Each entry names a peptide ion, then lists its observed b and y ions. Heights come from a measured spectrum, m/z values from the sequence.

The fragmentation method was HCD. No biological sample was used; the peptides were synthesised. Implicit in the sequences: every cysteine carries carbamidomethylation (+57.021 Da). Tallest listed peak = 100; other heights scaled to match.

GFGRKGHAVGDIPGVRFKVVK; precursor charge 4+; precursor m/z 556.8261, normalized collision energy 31
147.113	67	y1
173.128	3	y3(2+)
205.097	6	b2
246.181	32	y2
304.172	2	b9(3+)
323.179	1	b10(3+)
345.250	5	y3
361.521	1	b11(3+)
370.701	86	b7(2+)
406.220	93	b8(2+)
418.220	4	b4
455.754	68	b9(2+)
484.265	9	b10(2+)
515.332	31	y9(2+)
541.323	9	y15(3+)
541.778	100	b11(2+)
546.315	11	b5
560.330	4	y16(3+)
571.874	60	y10(2+)
598.320	57	b12(2+)
603.336	7	b6
627.352	22	b18(3+)
629.388	5	y11(2+)
657.898	54	y12(2+)
660.374	31	b19(3+)
674.069	16	y19(3+)
675.357	3	b14(2+)
693.397	36	b20(3+)
707.432	37	y13(2+)
740.395	12	b7
742.951	23	y14(2+)
811.432	2	b8
932.604	2	y8
940.524	6	b18(2+)
967.522	2	b10
990.058	3	b19(2+)
1029.657	14	y9
1082.549	5	b11
1195.633	3	b12

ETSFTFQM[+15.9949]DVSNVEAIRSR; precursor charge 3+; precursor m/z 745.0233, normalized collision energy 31
175.119	7	y1
231.098	3	b2
472.767	3	y8(2+)
516.283	16	y9(2+)
565.817	45	y10(2+)
602.373	7	y5
623.331	30	y11(2+)
696.849	49	y12(2+)
760.878	64	y13(2+)
834.412	90	y14(2+)
884.936	100	y15(2+)
958.470	22	y16(2+)
1001.986	33	y17(2+)
1130.628	5	y10

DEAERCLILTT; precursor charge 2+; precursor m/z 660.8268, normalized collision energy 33
120.066	18	y1
221.113	60	y2
245.077	17	b2
334.197	4	y3
381.148	9	b6(2+)
437.690	13	b7(2+)
494.232	7	b8(2+)
550.774	1	b9(2+)
601.258	6	b5
761.288	16	b6
874.372	57	b7
876.497	1	y7
987.456	100	b8
1005.540	1	y8
1076.577	3	y9
1100.541	53	b9
1201.588	3	b10

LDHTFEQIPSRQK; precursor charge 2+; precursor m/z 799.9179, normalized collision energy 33
147.113	11	y1
275.171	15	y2
366.177	33	b3
467.225	16	b4
615.357	100	y5
685.862	44	y11(2+)
728.441	32	y6
856.500	38	y7
871.394	29	b7
984.479	18	b8
985.543	40	y8
1132.611	54	y9
1233.659	36	y10

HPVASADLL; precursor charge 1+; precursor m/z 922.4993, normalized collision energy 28
235.119	100	b2
334.187	48	b3
405.224	47	b4
492.257	14	b5
518.282	5	y5
563.294	27	b6
589.319	10	y6
678.321	73	b7
688.388	22	y7
785.440	85	y8
791.405	94	b8

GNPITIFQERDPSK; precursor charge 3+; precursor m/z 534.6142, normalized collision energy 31
147.113	25	y1
172.072	23	b2
234.145	7	y2
269.124	4	b3
331.198	63	y3
382.208	2	b4
430.217	2	y7(2+)
503.751	21	y8(2+)
560.293	15	y9(2+)
602.326	6	y5
610.817	100	y10(2+)
667.359	30	y11(2+)
715.886	75	y12(2+)
731.368	5	y6
859.427	4	y7
1006.495	11	y8
1119.579	2	y9
1220.627	4	y10

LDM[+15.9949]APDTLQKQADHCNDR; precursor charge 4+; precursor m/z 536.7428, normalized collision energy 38
175.119	84	y1
229.118	20	b2
290.146	4	y2
351.143	15	y5(2+)
376.154	18	b3
404.189	17	y3
564.219	65	y4
566.594	23	y14(3+)
572.252	29	y9(2+)
636.281	7	y10(2+)
692.823	9	y11(2+)
701.278	100	y5
743.347	37	y12(2+)
800.860	29	y13(2+)
849.387	35	y14(2+)
985.423	6	b17(2+)
1015.401	48	y8
1143.496	34	y9
1271.555	8	y10

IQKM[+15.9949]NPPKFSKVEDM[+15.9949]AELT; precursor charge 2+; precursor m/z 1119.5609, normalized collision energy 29
242.150	47	b2
370.245	20	b3
517.280	18	b4
580.265	8	y5
631.323	43	b5
728.376	8	b6
772.419	7	b13(2+)
829.932	14	b14(2+)
903.450	21	b15(2+)
938.968	25	b16(2+)
998.990	26	y17(2+)
1003.490	77	b17(2+)
1051.498	18	y9
1060.032	100	b18(2+)
1510.746	12	y13
1543.830	25	b13
1607.799	27	y14
1658.857	13	b14
1721.841	11	y15

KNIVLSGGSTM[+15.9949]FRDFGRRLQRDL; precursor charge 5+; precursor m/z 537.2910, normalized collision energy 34
132.102	72	y1
356.229	55	b3
387.560	53	y9(3+)
400.741	4	y6(2+)
455.298	100	b4
479.272	4	b10(2+)
508.261	9	b14(3+)
531.289	13	y4
557.284	24	b15(3+)
568.382	24	b5
575.970	4	y13(3+)
576.291	3	b16(3+)
580.836	30	y9(2+)
609.653	5	y14(3+)
626.324	11	b12(2+)
638.349	4	y10(2+)
638.664	9	y15(3+)
657.671	19	y16(3+)
676.678	45	y17(3+)
704.374	5	b13(2+)
705.689	67	y18(3+)
743.383	21	y19(3+)
776.406	9	y20(3+)

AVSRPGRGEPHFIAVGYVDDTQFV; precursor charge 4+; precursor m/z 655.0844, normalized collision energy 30
118.086	11	y1
265.155	76	y2
382.204	5	b11(3+)
431.227	10	b12(3+)
455.746	7	b9(2+)
468.921	19	b13(3+)
492.600	25	b14(3+)
525.623	9	b15(3+)
544.630	58	b16(3+)
572.802	26	b11(2+)
598.985	27	b17(3+)
646.336	26	b12(2+)
670.350	32	b19(3+)
702.878	32	b13(2+)
708.692	44	b20(3+)
738.397	48	b14(2+)
742.375	19	b21(3+)
785.061	9	b22(3+)
787.931	57	b15(2+)
816.442	86	b16(2+)
897.974	100	b17(2+)
947.508	38	b18(2+)
1005.021	25	b19(2+)
1062.535	30	b20(2+)
1113.059	7	b21(2+)

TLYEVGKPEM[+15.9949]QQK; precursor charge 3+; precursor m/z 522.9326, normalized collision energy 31
147.113	22	y1
215.139	37	b2
275.171	5	y2
388.684	7	y6(2+)
452.731	4	y7(2+)
481.242	11	y8(2+)
530.776	34	y9(2+)
550.265	5	y4
595.298	33	y10(2+)
663.335	10	b6
676.829	100	y11(2+)
776.361	33	y6
961.477	7	y8
1060.546	4	y9

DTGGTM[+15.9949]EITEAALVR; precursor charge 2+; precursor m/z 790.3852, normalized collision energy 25
175.119	24	y1
217.082	6	b2
274.103	2	b3
274.187	19	y2
331.125	6	b4
387.271	27	y3
432.173	14	b5
458.309	24	y4
529.346	25	y5
574.803	10	y10(2+)
579.208	9	b6
625.326	14	y11(2+)
653.837	6	y12(2+)
658.388	25	y6
682.348	32	y13(2+)
708.250	17	b7
732.872	10	y14(2+)
759.436	100	y7
821.335	17	b8
872.520	42	y8
922.382	4	b9
1001.563	34	y9
1051.425	2	b10
1122.462	3	b11
1148.598	20	y10
1193.499	3	b12
1249.646	4	y11
1306.667	4	y12
1363.689	3	y13
1405.651	1	b14

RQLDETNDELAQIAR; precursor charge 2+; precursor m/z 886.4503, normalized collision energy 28
175.119	25	y1
513.278	100	b4
551.244	5	b9(2+)
607.786	5	b10(2+)
642.321	17	b5
643.305	5	b11(2+)
671.420	16	y6
707.334	12	b12(2+)
800.462	76	y7
857.411	4	b7
972.438	71	b8
1101.481	19	b9
1130.580	14	y10
1259.623	65	y11
1285.602	11	b11
1526.745	4	b13
1597.782	6	b14